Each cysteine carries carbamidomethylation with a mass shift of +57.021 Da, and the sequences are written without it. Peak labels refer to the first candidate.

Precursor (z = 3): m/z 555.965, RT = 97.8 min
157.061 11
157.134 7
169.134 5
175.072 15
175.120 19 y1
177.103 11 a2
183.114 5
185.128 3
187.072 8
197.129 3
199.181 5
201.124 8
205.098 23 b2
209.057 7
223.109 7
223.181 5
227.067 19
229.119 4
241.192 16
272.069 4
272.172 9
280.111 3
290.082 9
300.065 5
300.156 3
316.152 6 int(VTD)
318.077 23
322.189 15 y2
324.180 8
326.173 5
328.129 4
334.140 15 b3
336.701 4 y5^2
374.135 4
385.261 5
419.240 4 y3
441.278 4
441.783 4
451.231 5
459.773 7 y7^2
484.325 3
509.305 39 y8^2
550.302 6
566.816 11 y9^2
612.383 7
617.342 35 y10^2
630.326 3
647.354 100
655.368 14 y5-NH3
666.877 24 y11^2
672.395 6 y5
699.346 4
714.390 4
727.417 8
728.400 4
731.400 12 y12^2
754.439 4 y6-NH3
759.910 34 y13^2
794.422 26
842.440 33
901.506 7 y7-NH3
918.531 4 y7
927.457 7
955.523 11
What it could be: {"FGEVTDVFVPRPFR": "99%"}
Modified residues: none
Molecular formula: C79H116N20O20
Cleavages seen: 11 of 13
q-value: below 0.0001
Neutral mass: 1664.873 Da
Order taken from the database: F8-V9, P10-R11

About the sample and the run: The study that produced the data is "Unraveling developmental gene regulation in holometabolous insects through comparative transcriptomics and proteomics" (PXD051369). The sample under study is from Bombyx mori. Conditions of this sample: material: whole animal; time: pupa, day 3 post-pupation; stage: pupa. Protease for the digest: trypsin. These are HCD spectra acquired on Orbitrap Exploris 480.